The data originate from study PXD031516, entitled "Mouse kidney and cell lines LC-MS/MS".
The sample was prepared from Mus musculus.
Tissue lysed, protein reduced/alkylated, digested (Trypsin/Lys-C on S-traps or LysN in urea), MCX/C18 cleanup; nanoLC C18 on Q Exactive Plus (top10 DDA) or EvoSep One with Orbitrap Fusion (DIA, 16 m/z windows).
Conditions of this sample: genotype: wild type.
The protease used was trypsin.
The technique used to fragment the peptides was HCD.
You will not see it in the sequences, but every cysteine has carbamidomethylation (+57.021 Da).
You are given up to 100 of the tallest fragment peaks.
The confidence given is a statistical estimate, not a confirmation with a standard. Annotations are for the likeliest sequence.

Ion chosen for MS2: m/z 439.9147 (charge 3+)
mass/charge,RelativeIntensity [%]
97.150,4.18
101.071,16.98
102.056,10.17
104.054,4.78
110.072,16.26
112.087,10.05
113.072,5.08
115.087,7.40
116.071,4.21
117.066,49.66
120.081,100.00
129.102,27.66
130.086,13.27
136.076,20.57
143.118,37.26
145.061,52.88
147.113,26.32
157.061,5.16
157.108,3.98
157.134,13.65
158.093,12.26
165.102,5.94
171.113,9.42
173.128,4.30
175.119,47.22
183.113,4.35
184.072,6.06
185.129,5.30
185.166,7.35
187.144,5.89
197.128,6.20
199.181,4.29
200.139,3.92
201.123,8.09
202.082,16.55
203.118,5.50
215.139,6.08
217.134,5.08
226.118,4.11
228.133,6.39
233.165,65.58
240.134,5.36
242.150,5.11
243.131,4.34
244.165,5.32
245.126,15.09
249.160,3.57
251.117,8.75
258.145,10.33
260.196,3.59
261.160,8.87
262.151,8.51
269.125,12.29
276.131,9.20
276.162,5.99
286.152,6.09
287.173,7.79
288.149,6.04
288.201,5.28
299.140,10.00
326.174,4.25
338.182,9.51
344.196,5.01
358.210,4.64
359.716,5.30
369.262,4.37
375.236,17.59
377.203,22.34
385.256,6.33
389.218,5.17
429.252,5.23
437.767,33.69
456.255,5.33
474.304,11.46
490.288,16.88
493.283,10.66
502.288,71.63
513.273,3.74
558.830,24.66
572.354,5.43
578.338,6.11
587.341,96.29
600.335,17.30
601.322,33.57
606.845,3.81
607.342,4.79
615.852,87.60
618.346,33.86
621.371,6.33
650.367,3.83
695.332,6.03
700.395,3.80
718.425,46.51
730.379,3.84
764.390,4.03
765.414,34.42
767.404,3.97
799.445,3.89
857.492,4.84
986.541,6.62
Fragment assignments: 102.056 E immonium; 112.087 R-17 immonium; 117.066 a2; 120.081 F immonium; 143.118 internal GI-28; 145.061 b2; 157.108 y1-18; 158.093 y1-17; 171.113 internal GI; 173.128 internal LS-28; 175.119 y1; 183.113 internal LS-18; 184.072 b3-18; 201.123 internal LS; 202.082 b3; 228.133 internal GGI; 245.126 y2-17; 262.151 y2; 286.152 internal ER; 344.196 internal PFV; 358.210 y3-17; 359.716 y6^2+; 375.236 y3; 429.252 y7-17^2+; 437.767 y7^2+; 456.255 internal GIER; 474.304 y4; 493.283 y8-18^2+; 502.288 y8^2+; 558.830 y9^2+; 578.338 y10-18^2+; 587.341 y10^2+; 606.845 y11-18^2+; 607.342 y11-17^2+; 615.852 y11^2+; 621.371 y5; 718.425 y6; 857.492 y7-17; 986.541 y8-17
Best hit: SGGIERPFVLSR
Confidence: 99%
Molecular formula: C58H96N18O17; Theoretical neutral mass: 1316.7201 Da; Precursor mass error: +1.7 ppm; Share of listed intensity explained: 58%; Backbone bonds with an ion: 11 of 11; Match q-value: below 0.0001; Protein's organism: Mus musculus; Measured neutral mass: 1316.722 Da; Order taken from the database: none
Likely interfering peptide: LFQLTEK, charge 2, m/z 439.75; its peaks: 147.113 y1; 261.160 b2; 377.203 y3; 389.218 b3; 490.288 y4; 618.346 y5; 765.414 y6